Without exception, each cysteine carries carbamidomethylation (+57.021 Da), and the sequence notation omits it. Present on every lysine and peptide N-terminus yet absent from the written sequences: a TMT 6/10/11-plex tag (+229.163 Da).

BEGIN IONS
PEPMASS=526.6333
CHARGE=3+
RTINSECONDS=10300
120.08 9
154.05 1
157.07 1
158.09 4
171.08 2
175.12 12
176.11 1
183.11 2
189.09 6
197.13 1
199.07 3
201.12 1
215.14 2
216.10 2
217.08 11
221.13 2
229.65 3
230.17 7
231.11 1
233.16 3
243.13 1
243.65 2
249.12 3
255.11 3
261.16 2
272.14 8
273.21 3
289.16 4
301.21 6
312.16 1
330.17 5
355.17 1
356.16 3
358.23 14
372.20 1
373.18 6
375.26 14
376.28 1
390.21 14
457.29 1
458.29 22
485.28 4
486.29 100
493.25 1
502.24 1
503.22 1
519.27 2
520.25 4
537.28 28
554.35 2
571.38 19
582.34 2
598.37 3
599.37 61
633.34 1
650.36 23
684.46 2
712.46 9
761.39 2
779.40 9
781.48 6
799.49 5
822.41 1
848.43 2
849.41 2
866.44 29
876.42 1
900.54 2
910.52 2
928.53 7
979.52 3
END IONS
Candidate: AGQLLSELFTNR - 0.75 or AGQLISELFTNR - 0.25
Leucine and isoleucine cannot be told apart here.
Neutral mass: 1576.878 Da
Explained peaks, taking the likeliest candidate:
| m/z | ion |
|---|---|
| 486.29 | b3 |
| 599.37 | b4 |
| 866.44 | y7 |
| 537.28 | y4 |
| 650.36 | y5 |
| 458.29 | a3 |
| 571.38 | a4 |
| 390.21 | y3 |
| 358.23 | b2 |
| 175.12 | y1 |
| 217.08 | int SE |
| 712.46 | b5 |
| 120.08 | imm F |
| 779.40 | y6 |
| 272.14 | y2-NH3 |
| 230.17 | whole tag |
| 928.53 | b7 |
| 781.48 | b6-H2O |
| 301.21 | b1 |
| 373.18 | y3-NH3 |
| 189.09 | int SE-CO |
| 799.49 | b6 |
| 330.17 | int LSE |
| 289.16 | y2 |
| 520.25 | y4-NH3 |
| 158.09 | y1-NH3 |
| 199.07 | int SE-H2O |
| 979.52 | y8 |
| 233.16 | int LF-CO |
| 249.12 | int FT |
| 273.21 | a1 |
| 216.10 | int TN |
| 519.27 | y4-H2O |
| 848.43 | y7-H2O |
| 761.39 | y6-H2O |
| 215.14 | int EL-CO |
| 684.46 | a5 |
| 849.41 | y7-NH3 |
| 261.16 | int LF |
| 900.54 | a7 |
| 582.34 | b4-NH3 |
| 910.52 | b7-H2O |
| 183.11 | int LS-H2O |
| 221.13 | int FT-CO |
| 312.16 | int LSE-H2O |
| 633.34 | y5-NH3 |
| 201.12 | int LS |
| 372.20 | y3-H2O |
| 243.13 | int EL |
| 231.11 | int FT-H2O |

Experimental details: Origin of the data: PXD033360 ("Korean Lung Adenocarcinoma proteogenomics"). Sample source (organism): Homo sapiens. Proteolytic enzyme: trypsin. Note that the data were acquired on Q Exactive with HCD fragmentation.